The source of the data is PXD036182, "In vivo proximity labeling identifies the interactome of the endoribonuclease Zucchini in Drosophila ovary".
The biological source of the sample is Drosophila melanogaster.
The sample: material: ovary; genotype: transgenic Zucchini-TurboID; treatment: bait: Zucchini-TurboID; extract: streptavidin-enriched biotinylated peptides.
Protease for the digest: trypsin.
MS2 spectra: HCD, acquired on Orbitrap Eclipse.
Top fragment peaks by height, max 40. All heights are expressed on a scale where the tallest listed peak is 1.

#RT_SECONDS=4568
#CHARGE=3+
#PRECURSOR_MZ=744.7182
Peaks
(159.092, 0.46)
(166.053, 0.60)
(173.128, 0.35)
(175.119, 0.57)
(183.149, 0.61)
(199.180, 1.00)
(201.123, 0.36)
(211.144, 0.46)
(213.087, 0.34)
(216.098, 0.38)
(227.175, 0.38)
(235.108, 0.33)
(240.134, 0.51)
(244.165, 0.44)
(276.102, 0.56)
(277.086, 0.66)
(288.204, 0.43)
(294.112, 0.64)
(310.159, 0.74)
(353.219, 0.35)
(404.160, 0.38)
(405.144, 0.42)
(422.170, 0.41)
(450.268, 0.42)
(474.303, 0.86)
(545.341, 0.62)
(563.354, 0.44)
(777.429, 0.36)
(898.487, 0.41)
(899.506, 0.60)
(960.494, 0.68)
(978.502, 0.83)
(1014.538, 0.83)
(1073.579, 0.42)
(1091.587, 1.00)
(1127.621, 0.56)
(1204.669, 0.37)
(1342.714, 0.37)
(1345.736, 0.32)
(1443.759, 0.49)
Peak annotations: 166.053: y1 +M(+15.99) | 294.112: y2 +Q | 422.170: y3 +Q | 777.429: b6 | 978.502: b9 +GGS | 1091.587: b10 +I | 1204.669: b11 +L | 276.102: y2-H2O | 277.086: y2-NH3 | 404.160: y3-H2O | 405.144: y3-NH3 | 960.494: b9-H2O | 1073.579: b10-H2O | 159.092: imm W
Peptide matches:
1) KYSVWIGGSILASLSTFQQM(+15.99) - 90%
Mods: oxidation on M20 | Elemental formula: C102H158N24O30S | Share of listed intensity explained: 37% | Cleavages seen: 7 of 19 | Observed mass: 2231.133 Da